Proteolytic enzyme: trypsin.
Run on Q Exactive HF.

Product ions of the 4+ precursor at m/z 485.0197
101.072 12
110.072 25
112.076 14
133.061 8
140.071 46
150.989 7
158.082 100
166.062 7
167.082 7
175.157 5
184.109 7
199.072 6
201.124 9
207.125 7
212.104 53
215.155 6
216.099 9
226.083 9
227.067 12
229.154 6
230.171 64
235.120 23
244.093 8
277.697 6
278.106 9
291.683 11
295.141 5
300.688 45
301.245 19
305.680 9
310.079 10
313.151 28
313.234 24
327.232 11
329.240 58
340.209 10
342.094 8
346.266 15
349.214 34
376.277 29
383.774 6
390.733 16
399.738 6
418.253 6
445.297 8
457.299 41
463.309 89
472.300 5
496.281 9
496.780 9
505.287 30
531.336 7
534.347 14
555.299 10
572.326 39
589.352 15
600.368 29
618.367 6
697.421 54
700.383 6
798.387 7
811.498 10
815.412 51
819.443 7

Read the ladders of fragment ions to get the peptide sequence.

Precursor m/z = 485.0197, charge = 4+, neutral mass = 1936.050 Da.

y series, read from the C-terminus, beginning at water plus a proton (19.018):
y1 376.277: +357.259 = K(+229.16)
y2 463.309: +87.032 = S
y3 600.368: +137.059 = H
y4 697.421: +97.053 = P
From the end of the y ladder to the whole peptide (MH+): 1239.64 = a gap of unknown composition

Series: b; read from: N-terminus; start: a proton (1.007):
b1 329.240: +328.233 = V with the terminal +229.16
b2 457.299: +128.059 = Q
b3 572.326: +115.027 = D
b4 700.383: +128.057 = Q
b5 815.412: +115.029 = D

From b 815.412, y 697.421 and the neutral mass: 425.23 = a gap of unknown composition

So far the sequence reads [TMT6plex]-VQDQD(425.23 Da)PHSK[TMT6plex], with masses in place of the unread parts.

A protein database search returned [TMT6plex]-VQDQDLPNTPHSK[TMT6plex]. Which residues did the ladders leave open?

425.23: LPNT, 425.227 by calculation
Its calculated mass is 1936.042 Da, and the precursor gives 1936.050.

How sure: secure, 99%
Fragment assignments: 101.072 -> imm. Q, 110.072 -> imm. H, 184.109 -> PN-CO internal, 207.125 -> PH-CO internal, 212.104 -> PN internal, 216.099 -> NT internal, 230.171 -> cleaved tag, 235.120 -> PH internal, 244.093 -> QD internal, 291.683 -> y3-H2O²⁺, 295.141 -> PNT-H2O internal, 300.688 -> y3²⁺, 301.245 -> a1, 313.151 -> PNT internal, 329.240 -> b1, 340.209 -> y4-H2O²⁺, 349.214 -> y4²⁺, 376.277 -> y1, 390.733 -> y5-H2O²⁺, 399.738 -> y5²⁺, 445.297 -> y2-H2O, 457.299 -> b2, 463.309 -> y2, 496.281 -> y7-H2O²⁺, 496.780 -> y7-H2O²⁺ iso1, 505.287 -> y7²⁺, 555.299 -> b3-NH3, 572.326 -> b3, 600.368 -> y3, 697.421 -> y4, 700.383 -> b4, 798.387 -> b5-NH3, 815.412 -> b5